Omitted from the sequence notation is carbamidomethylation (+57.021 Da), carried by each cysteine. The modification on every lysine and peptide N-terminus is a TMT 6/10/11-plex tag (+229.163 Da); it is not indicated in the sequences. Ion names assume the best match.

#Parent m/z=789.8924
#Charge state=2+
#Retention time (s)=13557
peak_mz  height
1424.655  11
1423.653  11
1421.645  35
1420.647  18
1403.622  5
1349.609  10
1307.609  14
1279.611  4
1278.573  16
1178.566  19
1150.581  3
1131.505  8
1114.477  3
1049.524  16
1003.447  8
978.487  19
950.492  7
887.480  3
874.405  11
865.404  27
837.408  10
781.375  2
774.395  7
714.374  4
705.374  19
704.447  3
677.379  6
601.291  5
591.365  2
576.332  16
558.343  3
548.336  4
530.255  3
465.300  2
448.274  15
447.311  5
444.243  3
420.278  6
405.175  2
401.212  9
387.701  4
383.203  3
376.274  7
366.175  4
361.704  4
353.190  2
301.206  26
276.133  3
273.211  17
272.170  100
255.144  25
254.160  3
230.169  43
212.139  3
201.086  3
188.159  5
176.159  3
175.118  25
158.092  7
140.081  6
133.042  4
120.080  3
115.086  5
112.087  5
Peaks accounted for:
112.087	imm(R-NH3)
120.080	imm(F)
133.042	imm(C(cam))
158.092	y(1)-NH3
175.118	y(1)
201.086	int. AE
230.169	cleaved tag
254.160	y(2)-H2O
255.144	y(2)-NH3
272.170	y(2)
273.211	a(1)
276.133	int. FQ
301.206	b(1)
383.203	y(3)-H2O
401.212	y(3)
405.175	int. FQE
420.278	a(2)
448.274	b(2)
530.255	y(4)
548.336	a(3)
576.332	b(3)
601.291	y(5)
677.379	a(4)
705.374	b(4)
714.374	y(6)
781.375	precursor-NH3(2+)
837.408	a(5)
865.404	b(5)
874.405	y(7)
950.492	a(6)
978.487	b(6)
1003.447	y(8)
1049.524	b(7)
1114.477	y(9)-NH3
1131.505	y(9)
1178.566	b(8)
1278.573	y(10)
1279.611	a(9)
1307.609	b(9)
ID: AFQECLAEEPR
Certainty: 99%
Calculated monoisotopic mass: 1577.7711 Da
Cleavages seen: 10 of 10
Neutral mass: 1577.770 Da
Residues the ladder does not order: none

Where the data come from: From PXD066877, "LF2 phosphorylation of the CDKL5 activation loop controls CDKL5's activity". The sample was taken from Chlamydomonas reinhardtii. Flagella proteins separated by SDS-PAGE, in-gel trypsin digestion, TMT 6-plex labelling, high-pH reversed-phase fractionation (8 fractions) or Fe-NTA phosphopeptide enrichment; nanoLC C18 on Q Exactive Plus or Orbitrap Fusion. The sample: method: TMT 6-plex, Q Exactive Plus. Proteins were proteolysed with trypsin. Fragmentation technique: HCD.